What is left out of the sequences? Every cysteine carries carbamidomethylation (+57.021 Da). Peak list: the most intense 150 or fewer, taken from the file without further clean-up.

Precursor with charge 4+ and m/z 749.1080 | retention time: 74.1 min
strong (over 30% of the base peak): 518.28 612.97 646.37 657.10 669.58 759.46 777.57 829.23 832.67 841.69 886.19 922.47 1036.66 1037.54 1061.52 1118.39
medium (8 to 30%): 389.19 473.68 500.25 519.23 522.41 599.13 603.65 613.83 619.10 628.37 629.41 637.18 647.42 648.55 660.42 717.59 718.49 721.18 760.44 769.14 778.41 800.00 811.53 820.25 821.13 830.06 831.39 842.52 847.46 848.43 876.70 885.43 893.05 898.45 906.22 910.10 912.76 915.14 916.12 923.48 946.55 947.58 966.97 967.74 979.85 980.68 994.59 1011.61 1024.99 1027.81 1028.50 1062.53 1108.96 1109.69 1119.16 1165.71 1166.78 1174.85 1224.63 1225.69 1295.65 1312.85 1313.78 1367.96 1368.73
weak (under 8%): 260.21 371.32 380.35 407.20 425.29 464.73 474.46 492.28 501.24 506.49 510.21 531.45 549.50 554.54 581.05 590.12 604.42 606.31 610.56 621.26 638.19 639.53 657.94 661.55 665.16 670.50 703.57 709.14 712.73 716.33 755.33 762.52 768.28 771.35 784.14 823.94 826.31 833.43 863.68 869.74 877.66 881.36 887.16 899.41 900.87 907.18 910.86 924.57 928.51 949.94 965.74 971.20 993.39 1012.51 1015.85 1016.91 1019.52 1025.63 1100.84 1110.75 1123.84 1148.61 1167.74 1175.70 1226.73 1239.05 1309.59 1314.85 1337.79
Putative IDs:
- DDSYRPIVDYIDTQFENYLQEELK, very high, 99%
Modifications: none
Elemental formula: C134H197N31O47
Monoisotopic mass: 2992.3978 Da
Error: +1.7 ppm
Bond coverage: 14 of 23
Observed mass: 2992.403 Da
Order not fixed by the main ion series: D1-I7, D12-T13, E16-N17, L23-K24
Fragment ions:
y2 260.21
y3 389.19
y4 518.28
y4 isotope 519.23
b10++ 612.97
y5-H2O 628.37
y5 646.37
y5 isotope 647.42
y10++ 657.10
b11++ 669.58
b6-H2O 716.33
y6 759.46
y6 isotope 760.44
b13++ 777.57
y13++ 829.23
b14++ 841.69
b7 847.46
b7 isotope 848.43
y14++ 885.43
b15++ 915.14
y7 922.47
y7 isotope 923.48
b8-H2O 928.51
b8 946.55
b8 isotope 947.58
y15++ 966.97
y8-NH3 1019.52
b17++ or y8 1036.66
b9 1061.52
b9 isotope 1062.53
b18++ 1118.39
y9-NH3 1148.61
y9 or b19-H2O++ 1165.71
b19++ 1174.85
b10 1224.63
b10 isotope 1225.69
y10-NH3 1295.65
b11 1337.79
b22++ 1367.96

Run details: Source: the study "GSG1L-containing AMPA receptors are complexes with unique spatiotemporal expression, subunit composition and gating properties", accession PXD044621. Source species: Rattus norvegicus. Sample conditions: material: brain membranes; extract: affinity purified protein complexes, in-gel tryptic digest. Proteins were proteolysed with trypsin. Instrument: LTQ Orbitrap Elite. Fragment masses are of low resolution, good to about 0.5 m/z.